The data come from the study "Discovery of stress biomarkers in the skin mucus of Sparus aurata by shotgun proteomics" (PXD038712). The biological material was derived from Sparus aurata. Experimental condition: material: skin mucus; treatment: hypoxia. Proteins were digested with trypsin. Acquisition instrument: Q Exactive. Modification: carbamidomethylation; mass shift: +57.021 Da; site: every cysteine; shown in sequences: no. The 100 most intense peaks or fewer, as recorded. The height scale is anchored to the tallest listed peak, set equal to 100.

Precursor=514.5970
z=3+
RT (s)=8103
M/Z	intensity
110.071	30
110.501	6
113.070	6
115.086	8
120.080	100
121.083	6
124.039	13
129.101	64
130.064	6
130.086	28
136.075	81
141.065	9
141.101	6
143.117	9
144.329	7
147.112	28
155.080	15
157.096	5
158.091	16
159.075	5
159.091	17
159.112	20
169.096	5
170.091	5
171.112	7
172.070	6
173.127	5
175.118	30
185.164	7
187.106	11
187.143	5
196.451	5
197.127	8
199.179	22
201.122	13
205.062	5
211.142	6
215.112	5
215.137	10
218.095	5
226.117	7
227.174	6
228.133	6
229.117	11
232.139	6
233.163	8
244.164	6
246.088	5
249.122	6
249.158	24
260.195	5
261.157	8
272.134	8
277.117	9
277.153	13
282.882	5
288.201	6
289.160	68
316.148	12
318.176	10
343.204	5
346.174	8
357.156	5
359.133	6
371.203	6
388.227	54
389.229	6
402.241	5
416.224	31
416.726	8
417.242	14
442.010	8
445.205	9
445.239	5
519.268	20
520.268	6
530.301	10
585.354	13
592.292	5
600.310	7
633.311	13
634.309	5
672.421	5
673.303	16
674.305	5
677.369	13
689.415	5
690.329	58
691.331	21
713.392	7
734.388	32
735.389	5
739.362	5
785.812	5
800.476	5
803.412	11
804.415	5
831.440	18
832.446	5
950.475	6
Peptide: LYSVEFLGNMVGGR
P(correct): 0.99
Runners-up: none close
Calculated monoisotopic mass: 1540.7708 Da
Precursor error: -1.1 ppm
Matched intensity: 60%
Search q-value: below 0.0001
Source protein: Bleomycin hydrolase (BLMH, A0A671WIL6)
Position in protein: 290-303
Organism: Sparus aurata
Residues whose order the peaks leave open: L1-Y2, S3-E5
Matched peaks: 120.080 -> F immonium | 121.083 -> F immonium iso1 | 129.101 -> internal VG-CO | 136.075 -> Y immonium | 143.117 -> internal LG-CO | 157.096 -> internal VG | 158.091 -> y_1-NH3 | 159.112 -> internal SV-CO | 169.096 -> internal SV-H2O | 171.112 -> internal LG | 172.070 -> internal GN | 175.118 -> y_1 | 187.106 -> internal SV | 201.122 -> internal VE-CO | 215.112 -> y_2-NH3 | 218.095 -> internal NM-CO | 229.117 -> internal VE | 232.139 -> y_2 | 233.163 -> internal FL-CO | 246.088 -> internal NM | 249.122 -> internal EF-CO | 249.158 -> a_2 | 261.157 -> internal FL | 272.134 -> y_3-NH3 | 277.117 -> internal EF | 277.153 -> b_2 | 289.160 -> y_3 | 316.148 -> internal SVE | 346.174 -> b_3-H2O | 371.203 -> y_4-NH3 | 388.227 -> y_4 | 389.229 -> y_4 iso1 | 445.239 -> b_4-H2O | 519.268 -> y_5 | 520.268 -> y_5 iso1 | 592.292 -> b_5 | 633.311 -> y_6 | 673.303 -> y_7-NH3 | 674.305 -> y_7-NH3 iso1 | 690.329 -> y_7 | 691.331 -> y_7 iso1 | 739.362 -> b_6 | 803.412 -> y_8 | 804.415 -> y_8 iso1 | 950.475 -> y_9
Probably co-isolated: LKWDGLPGFQNLR, charge 3, m/z 515.28; its peaks: 288.201 -> y_2 | 402.241 -> y_3 | 530.301 -> y_4 | 600.310 -> b_5 | 677.369 -> y_5 | 713.392 -> b_6 | 734.388 -> y_6 | 831.440 -> y_7